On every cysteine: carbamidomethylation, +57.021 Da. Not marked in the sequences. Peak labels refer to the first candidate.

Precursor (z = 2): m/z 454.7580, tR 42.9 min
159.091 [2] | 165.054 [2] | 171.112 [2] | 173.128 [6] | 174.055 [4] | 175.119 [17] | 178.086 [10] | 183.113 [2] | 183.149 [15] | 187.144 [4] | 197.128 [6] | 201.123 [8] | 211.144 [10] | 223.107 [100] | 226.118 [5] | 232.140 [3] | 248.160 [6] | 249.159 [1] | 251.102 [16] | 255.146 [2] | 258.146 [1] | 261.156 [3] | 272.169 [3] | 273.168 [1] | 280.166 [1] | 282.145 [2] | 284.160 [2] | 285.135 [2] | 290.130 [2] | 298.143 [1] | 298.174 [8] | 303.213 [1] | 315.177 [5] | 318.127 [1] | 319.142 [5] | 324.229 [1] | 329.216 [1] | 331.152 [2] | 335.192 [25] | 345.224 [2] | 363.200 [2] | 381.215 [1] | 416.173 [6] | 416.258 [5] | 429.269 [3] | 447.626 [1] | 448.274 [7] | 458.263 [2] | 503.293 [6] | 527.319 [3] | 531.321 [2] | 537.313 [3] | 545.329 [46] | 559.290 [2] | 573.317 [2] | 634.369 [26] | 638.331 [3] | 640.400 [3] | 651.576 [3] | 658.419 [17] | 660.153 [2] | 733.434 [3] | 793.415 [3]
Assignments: 248.16 [y2+]; 335.19 [y3+]; 448.27 [y4+]; 545.33 [y5+]; 273.17 [y5++]; 658.42 [y6+]; 251.10 [b2+]; 527.32 [y5-H2O+]; 640.40 [y6-H2O+]; 223.11 [a2+]; 173.13 [internal LS-CO]; 183.11 [internal LS-H2O]; 183.15 [internal LP-CO]; 201.12 [internal LS]; 211.14 [internal LP]; 280.17 [internal PLS-H2O]; 298.17 [internal PLS]; 324.23 [internal LPL]
Candidate peptides: {"SYLPLSTK": "secure, 99%"}
Calculated mass: 907.5015 Da | Mass error: -0.0 ppm | Backbone bonds with an ion: 5 of 7 | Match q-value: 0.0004 | Measured neutral mass: 907.501 Da

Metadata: Sample details: organism: Carassius carassius. Enzyme: trypsin. Instrument of acquisition: Q Exactive.